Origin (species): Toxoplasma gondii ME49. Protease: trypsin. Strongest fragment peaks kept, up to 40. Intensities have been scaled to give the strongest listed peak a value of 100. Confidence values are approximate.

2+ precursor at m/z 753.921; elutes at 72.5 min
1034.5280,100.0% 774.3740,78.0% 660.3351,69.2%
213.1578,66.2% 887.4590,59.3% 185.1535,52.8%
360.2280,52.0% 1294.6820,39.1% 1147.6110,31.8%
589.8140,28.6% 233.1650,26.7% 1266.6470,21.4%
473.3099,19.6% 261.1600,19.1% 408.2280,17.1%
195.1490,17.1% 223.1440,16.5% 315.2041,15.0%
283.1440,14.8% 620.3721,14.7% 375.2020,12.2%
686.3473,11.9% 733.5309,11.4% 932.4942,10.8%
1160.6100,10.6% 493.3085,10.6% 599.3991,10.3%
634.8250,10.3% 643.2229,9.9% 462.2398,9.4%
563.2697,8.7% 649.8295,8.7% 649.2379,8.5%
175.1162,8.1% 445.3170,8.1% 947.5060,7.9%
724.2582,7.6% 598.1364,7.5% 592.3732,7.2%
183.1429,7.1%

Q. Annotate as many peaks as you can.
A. {"y2": 261.1600, "y4": 375.2020, "y5": 462.2398, "y6": 563.2697, "y7": 660.3351, "y8": 774.3740, "y9": 887.4590, "y10": 1034.5280, "y11": 1147.6110, "y12": 1294.6820, "b2": 213.1578, "b3": 360.2280, "b4": 473.3099, "b5": 620.3721, "b2-18": 195.1490, "a4": 445.3170, "FIF internal": 408.2280}

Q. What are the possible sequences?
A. VLFIFINPTSGGNK, probability 99%

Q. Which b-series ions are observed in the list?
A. b2, b3, b4 and b5.

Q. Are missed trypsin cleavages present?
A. There are none.

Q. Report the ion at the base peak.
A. m/z: 1034.5280 | Ion: y10 | Description: the last 10 residues (FINPTSGGNK), charge 1+